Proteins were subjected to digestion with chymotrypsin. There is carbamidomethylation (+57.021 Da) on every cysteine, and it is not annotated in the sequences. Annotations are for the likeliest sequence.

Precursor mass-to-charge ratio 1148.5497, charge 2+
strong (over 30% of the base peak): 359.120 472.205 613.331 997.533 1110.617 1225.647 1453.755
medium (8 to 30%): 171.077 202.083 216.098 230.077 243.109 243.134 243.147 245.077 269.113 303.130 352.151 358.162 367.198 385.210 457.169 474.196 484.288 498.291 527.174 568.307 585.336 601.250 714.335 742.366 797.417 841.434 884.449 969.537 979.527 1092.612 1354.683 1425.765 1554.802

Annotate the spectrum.
202.083 [int NS] | 216.098 [int NT] | 243.109 [int NAG] | 243.134 [int LE] | 243.147 [b2] | 245.077 [int DE] | 269.113 [y2] | 303.130 [int SNT] | 352.151 [y3-H2O] | 358.162 [int IDE] | 385.210 [int PSSI] | 484.288 [b5] | 498.291 [int PSSII] | 585.336 [a6] | 613.331 [b6] | 797.417 [b8] | 884.449 [b9] | 969.537 [a10] | 979.527 [b10-H2O] | 997.533 [b10] | 1092.612 [b11-H2O] | 1110.617 [b11] | 1225.647 [b12] | 1354.683 [b13] | 1425.765 [a14] | 1453.755 [b14] | 1554.802 [b15]

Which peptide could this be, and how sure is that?
KNAGLEPSSIIDEVTGNSNTSY
ID confidence: 99%